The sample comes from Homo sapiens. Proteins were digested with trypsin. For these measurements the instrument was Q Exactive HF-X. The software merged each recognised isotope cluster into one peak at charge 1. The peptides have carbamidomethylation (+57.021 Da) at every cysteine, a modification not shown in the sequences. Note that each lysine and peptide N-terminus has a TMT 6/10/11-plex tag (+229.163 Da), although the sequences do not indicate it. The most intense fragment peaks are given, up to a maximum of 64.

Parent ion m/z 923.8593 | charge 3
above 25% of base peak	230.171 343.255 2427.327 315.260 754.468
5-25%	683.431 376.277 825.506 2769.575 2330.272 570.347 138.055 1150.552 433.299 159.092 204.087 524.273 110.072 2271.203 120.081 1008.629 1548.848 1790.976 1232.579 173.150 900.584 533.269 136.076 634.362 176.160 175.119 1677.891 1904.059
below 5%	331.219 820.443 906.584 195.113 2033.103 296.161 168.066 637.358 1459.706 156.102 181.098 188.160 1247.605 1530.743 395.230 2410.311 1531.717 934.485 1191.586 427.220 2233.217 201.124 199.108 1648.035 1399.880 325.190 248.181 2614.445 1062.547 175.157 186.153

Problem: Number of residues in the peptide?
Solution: A total of 17 residues.

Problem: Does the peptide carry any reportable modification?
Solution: No, there is none to report.

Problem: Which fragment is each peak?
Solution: 159.092 is imm. W | 230.171 is intact tag | 296.161 is int. PPT | 315.260 is a1 | 343.255 is b1 | 376.277 is y1 | 395.230 is int. PPTV | 427.220 is int. PTVE | 524.273 is int. PPTVE | 634.362 is y3 | 637.358 is int. PPTVEI | 820.443 is y4 | 934.485 is y5 | 1062.547 is y6 | 1191.586 is y7 | 1548.848 is y8 | 1677.891 is y9 | 1790.976 is y10 | 1904.059 is y11 | 2033.103 is y12 | 2233.217 is y14 | 2330.272 is y15 | 2410.311 is y16-17 | 2427.327 is y16 | 2769.575 is precursor

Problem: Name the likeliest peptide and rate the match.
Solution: LPPTVEIIEKEQNWEEK
Match confidence: 0.99
Other candidates: none close

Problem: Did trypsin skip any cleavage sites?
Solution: The peptide has 1, after K10.

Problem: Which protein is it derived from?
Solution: Spindle and centriole-associated protein 1 (SPICE1, Q8N0Z3), residues 566 to 582.

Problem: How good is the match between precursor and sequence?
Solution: The theoretical value, m/z 923.8596, yields a relative error of -0.3 ppm.